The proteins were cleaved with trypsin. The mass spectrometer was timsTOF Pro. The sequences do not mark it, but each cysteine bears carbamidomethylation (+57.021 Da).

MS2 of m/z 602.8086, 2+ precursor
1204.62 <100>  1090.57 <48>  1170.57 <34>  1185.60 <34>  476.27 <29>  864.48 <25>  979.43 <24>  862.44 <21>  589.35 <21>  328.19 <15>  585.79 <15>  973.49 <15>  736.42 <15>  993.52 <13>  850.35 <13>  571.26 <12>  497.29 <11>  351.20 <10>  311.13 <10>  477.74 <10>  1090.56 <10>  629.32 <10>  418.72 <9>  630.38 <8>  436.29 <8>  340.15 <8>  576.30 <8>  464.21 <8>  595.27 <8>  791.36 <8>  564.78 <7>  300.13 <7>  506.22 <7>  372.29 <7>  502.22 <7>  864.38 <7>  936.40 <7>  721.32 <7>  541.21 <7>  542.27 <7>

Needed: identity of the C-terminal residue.
K (lysine).

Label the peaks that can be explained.
476.27 [y4+], 589.35 [y5+], 736.42 [y6+], 864.48 [y7+], 993.52 [y8+], 1090.57 [y9+], 1204.62 [parent+]

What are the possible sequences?
- NPEQFLSELK | good, 90%

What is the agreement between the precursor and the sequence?
That is an error of -9.0 ppm, since the calculated m/z is 602.8141.

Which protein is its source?
8-amino-7-oxononanoate synthase (Amuc_1393, B2UKU4), residues 3 to 12.

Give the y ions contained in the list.
y4, y5, y6, y7, y8 and y9.